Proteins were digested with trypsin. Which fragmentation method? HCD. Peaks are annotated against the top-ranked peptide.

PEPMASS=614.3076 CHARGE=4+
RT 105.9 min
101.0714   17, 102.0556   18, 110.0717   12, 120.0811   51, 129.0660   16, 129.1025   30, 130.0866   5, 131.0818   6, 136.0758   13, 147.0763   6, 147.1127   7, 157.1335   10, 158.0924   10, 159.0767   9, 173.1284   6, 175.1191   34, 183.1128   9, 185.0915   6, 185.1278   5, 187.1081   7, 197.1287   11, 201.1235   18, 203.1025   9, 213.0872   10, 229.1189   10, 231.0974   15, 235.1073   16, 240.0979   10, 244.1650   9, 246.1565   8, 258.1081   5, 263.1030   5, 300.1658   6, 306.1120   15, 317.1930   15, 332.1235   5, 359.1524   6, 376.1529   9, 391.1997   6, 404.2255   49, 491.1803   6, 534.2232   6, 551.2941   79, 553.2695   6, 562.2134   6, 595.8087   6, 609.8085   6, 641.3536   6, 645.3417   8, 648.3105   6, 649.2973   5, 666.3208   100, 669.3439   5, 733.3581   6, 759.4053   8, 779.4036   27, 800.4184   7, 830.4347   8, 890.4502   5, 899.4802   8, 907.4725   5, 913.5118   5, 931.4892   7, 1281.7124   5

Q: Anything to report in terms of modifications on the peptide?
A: Yes. Mods: oxidation on M3.

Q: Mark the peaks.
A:
y1+	175.1191
y2+	246.1565
y3+	317.1930
y4+	404.2255
y5+	551.2941
y6+	666.3208
y7+	779.4036
y8+	907.4725
b2+	159.0767
b3+	306.1120
b5+	534.2232
b7+	733.3581
b10++	553.2695
b11++	609.8085
y1-NH3+	158.0924
y3-NH3+	300.1658
y6-H2O+	648.3105
y6-NH3+	649.2973
a2+	131.0818
VT-CO internal	173.1284
VT-H2O internal	183.1128
VT internal	201.1235
TE-CO internal	203.1025
TE-H2O internal	213.0872
ID internal	229.1189
TE internal	231.0974
FS internal	235.1073
EQ-H2O internal	240.0979
EQ internal	258.1081
DF internal	263.1030
M[Oxidation]ID internal	376.1529
imm Q	101.0714
imm E	102.0556
imm F	120.0811

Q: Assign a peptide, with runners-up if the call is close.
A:
#1 ASM[Oxidation]IDKAKEDIVTEQIDFSAAR, 99%

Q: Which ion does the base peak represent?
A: The signal at m/z 666.3208 corresponds to y6+, namely the last 6 residues (DFSAAR), charge 1+.

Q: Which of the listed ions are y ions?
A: y1, y2, y3, y4, y5, y6, y7 and y8.

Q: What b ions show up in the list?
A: b2, b3, b5, b7, b10 and b11.

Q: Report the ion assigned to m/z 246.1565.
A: The peak at m/z 246.1565 is assigned to y2+, which represents the last 2 residues (AR), charge 1+.